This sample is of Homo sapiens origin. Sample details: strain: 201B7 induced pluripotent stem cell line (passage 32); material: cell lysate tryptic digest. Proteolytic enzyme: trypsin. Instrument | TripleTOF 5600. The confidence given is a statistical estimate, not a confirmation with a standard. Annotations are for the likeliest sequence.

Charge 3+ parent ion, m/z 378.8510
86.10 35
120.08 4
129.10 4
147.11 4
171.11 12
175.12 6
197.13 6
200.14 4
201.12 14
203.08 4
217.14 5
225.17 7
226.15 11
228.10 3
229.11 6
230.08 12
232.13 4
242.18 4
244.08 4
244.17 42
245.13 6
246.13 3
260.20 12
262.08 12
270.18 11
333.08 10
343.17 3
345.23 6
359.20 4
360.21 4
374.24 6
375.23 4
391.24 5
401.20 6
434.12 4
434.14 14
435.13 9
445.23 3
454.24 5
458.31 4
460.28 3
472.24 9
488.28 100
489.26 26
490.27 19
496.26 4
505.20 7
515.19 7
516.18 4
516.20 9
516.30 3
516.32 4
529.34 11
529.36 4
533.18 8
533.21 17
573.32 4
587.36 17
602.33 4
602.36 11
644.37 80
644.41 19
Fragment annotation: 147.11: y1 +K | 260.20: y2 +L | 374.24: y3 +N | 489.26: y4 +D | 245.13: y4++ | 602.36: y5 +L | 262.08: b2 +TC[Carbamidomethyl] | 533.21: b5 +GDV | 129.10: y1-H2O | 242.18: y2-H2O | 472.24: y4-NH3 | 244.08: b2-H2O | 515.19: b5-H2O | 333.08: internal C[Carbamidomethyl]GD | 86.10: immonium L/I
Best match: TC[Carbamidomethyl]GDVLDNLK (prob. 99%)
Mods: carbamidomethylation on C2
Formula: C46H79N13O18S
Precursor error: -6.6 ppm
Cleavages seen: 6 of 9
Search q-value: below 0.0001
Protein's organism: Homo sapiens